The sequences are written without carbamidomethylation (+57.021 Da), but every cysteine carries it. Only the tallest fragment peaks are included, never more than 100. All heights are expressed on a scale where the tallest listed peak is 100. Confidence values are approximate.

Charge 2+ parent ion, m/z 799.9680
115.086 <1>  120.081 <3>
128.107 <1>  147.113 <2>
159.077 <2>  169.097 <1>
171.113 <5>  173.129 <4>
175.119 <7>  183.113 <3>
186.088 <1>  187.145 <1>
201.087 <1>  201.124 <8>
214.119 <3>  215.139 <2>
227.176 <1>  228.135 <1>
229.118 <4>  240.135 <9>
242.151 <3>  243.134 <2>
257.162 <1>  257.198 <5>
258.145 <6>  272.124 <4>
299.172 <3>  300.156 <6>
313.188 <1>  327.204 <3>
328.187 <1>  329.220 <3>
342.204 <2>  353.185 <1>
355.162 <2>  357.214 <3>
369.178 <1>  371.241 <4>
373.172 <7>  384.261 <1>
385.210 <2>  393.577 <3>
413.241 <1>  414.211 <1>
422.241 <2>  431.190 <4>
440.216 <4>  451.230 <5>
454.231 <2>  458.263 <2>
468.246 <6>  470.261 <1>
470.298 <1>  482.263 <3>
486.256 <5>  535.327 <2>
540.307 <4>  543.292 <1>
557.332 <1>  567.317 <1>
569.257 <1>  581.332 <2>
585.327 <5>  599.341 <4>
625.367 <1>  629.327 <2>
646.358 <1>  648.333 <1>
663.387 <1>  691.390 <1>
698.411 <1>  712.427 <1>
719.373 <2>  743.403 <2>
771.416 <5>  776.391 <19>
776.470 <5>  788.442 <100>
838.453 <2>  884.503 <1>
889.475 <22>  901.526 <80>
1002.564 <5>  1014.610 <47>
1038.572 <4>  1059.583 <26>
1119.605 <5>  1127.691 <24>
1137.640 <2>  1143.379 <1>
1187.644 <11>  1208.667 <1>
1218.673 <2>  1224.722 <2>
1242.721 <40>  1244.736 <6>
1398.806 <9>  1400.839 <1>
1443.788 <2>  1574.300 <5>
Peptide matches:
1) VTGVDLILPFLNAAR (prob. 0.99)
Explained intensity: 64% | Measured neutral mass: 1597.921 Da | Order taken from the database: V1-T2, F10-A14
Labelled peaks:
  788.44 y7
  901.53 y8
  1014.61 y9
  1242.72 y11
  1127.69 y10
  1398.81 y13
  240.14 b3-H2O
  201.12 b2
  373.17 int TGVD
  175.12 y1
  258.15 b3
  771.42 y7-NH3
  585.33 b6
  272.12 int GVD
  229.12 int DL
  173.13 a2
  329.22 a4
  120.08 Imm-F
  299.17 int LNA
  357.21 b4
  183.11 b2-H2O
  342.20 int DLI
  385.21 int GVDL
  454.23 b5-H2O
  1224.72 y11-H2O
  159.08 int TG
  567.32 b6-H2O
  884.50 y8-NH3
  227.18 int LI
  557.33 a6
  691.39 y6
  328.19 int VDL
  414.21 y4-NH3
  186.09 int NA
  698.41 b7
  228.14 int LN
  543.29 int PFLNA
Probably co-isolated: VAELQGILGASATVDR (2+, m/z 800.44): b2 171.11, b3 300.16, b4 413.24, y6 648.33, y7 719.37, y8 776.39, y9 889.48, y10 1002.56, y11 1059.58, y12 1187.64

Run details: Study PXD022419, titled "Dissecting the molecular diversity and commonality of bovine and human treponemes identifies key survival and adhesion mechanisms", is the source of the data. Sample details: organism: Treponema phagedenis; material: cell pellet. Enzyme: trypsin. Instrument for these spectra: Q Exactive.